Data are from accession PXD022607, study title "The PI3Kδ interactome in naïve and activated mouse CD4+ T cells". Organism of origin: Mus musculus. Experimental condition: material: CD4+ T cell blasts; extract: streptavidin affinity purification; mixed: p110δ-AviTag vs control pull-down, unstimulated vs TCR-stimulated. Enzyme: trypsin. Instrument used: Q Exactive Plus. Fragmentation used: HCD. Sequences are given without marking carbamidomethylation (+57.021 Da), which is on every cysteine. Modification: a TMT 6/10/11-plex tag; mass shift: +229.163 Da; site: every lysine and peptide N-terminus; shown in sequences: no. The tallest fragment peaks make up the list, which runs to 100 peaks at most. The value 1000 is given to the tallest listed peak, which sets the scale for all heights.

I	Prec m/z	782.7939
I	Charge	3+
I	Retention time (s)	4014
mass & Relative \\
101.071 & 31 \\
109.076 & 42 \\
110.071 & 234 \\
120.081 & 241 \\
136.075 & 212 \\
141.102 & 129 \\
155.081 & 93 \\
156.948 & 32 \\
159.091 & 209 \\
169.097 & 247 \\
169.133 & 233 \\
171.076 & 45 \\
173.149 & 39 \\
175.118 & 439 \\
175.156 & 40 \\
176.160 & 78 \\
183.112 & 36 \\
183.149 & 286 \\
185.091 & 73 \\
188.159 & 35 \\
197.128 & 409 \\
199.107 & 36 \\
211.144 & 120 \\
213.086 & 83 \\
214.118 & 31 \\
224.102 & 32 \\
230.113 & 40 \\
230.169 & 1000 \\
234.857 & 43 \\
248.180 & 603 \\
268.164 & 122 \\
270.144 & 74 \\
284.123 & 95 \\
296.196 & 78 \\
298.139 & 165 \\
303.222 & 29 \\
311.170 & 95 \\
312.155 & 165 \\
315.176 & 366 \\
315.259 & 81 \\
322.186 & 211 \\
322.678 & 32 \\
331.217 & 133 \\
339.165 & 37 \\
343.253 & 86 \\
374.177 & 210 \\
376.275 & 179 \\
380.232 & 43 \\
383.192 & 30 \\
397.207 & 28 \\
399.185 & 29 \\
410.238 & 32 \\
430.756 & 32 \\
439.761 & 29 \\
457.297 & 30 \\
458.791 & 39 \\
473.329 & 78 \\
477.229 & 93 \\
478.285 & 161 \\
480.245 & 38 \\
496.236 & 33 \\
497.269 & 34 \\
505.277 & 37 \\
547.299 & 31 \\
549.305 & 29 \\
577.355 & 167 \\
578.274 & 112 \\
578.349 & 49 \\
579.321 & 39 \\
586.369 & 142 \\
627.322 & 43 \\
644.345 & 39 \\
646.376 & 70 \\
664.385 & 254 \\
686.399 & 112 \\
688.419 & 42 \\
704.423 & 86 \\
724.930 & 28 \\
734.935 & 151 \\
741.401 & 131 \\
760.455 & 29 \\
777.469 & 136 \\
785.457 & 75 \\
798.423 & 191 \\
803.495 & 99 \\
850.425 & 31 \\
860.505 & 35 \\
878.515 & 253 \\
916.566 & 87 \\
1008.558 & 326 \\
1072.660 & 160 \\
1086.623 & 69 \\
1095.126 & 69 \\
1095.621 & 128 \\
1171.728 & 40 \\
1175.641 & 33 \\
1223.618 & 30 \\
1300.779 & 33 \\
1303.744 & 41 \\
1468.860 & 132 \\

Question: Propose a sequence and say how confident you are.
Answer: TFVSITPAEVGVLVGKDR
ID confidence: confident, 99%
Close rivals: nothing close

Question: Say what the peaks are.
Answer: F immonium (120.081) | y1 (175.118) | tag ion (230.169) | internal TPA (270.144) | internal PAE (298.139) | a1 (303.222) | b1 (331.217) | internal PAEV (397.207) | internal TPAE (399.185) | y6^2 (458.791) | b2 (478.285) | b3 (577.355) | y9^2 (586.369) | b4-H2O (646.376) | b4 (664.385) | y4 (704.423) | y12^2 (734.935) | b5 (777.469) | y13^2 (785.457) | y5 (803.495) | b6-H2O (860.505) | b6 (878.515) | y6 (916.566) | y8 (1072.660) | b17^2 (1086.623) | y9 (1171.728) | b9 (1175.641) | y10 (1300.779) | y12 (1468.860)

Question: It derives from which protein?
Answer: Profilin-1 (Pfn1, P62962), residues 39 to 56.

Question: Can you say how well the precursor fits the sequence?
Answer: Computed m/z 782.7981, giving -5.3 ppm error.

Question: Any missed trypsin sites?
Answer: No cut occurred after K16, so the count is 1.

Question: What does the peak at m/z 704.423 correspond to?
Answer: Ion: y4. m/z: 704.423. Corresponds to the last 4 residues (GKDR), charge 1+.